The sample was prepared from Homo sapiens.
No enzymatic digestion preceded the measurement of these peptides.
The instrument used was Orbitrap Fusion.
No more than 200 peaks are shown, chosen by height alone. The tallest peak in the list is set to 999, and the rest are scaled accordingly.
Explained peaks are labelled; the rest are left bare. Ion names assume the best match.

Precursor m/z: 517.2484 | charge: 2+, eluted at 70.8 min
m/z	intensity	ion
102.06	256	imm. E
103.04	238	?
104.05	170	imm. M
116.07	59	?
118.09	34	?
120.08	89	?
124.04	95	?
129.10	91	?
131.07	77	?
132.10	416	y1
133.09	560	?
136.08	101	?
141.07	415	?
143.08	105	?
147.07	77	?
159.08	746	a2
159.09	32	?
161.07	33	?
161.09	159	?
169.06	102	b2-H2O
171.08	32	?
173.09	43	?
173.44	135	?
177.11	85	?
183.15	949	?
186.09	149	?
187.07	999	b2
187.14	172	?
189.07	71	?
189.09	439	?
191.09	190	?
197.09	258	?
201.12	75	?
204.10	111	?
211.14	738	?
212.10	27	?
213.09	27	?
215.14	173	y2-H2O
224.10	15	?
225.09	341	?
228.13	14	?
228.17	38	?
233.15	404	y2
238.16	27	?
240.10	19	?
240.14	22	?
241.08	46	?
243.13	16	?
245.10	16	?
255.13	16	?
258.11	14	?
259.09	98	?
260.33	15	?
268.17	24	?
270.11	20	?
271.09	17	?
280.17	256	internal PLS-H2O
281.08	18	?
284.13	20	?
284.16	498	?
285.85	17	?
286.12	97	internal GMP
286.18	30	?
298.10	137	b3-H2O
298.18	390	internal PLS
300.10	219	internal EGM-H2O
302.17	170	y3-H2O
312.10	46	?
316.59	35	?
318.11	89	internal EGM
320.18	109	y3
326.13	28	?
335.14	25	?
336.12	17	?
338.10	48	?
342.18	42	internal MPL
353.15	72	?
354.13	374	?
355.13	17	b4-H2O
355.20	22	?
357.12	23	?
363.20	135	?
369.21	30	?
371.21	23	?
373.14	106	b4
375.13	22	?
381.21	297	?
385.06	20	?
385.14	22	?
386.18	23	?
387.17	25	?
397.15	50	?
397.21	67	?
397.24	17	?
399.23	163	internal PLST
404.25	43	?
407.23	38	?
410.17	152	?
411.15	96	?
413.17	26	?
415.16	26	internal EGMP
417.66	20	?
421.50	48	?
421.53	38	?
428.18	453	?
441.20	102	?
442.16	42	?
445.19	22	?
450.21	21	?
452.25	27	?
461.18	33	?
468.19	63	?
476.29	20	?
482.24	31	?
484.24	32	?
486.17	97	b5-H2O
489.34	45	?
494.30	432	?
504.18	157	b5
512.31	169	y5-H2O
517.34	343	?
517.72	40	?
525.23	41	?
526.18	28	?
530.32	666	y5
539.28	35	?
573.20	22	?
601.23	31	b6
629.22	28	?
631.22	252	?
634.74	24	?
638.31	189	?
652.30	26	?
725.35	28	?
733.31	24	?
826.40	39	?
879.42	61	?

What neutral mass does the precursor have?
The calculation (m/z − 1.00728) × 2 returns 1032.482 Da.

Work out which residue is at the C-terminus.
Leucine or isoleucine (L/I).

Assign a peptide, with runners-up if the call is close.
* GEEGMPLSTI - secure, 99%

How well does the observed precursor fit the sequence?
Compared with the calculated m/z (517.2472), the error amounts to +2.4 ppm.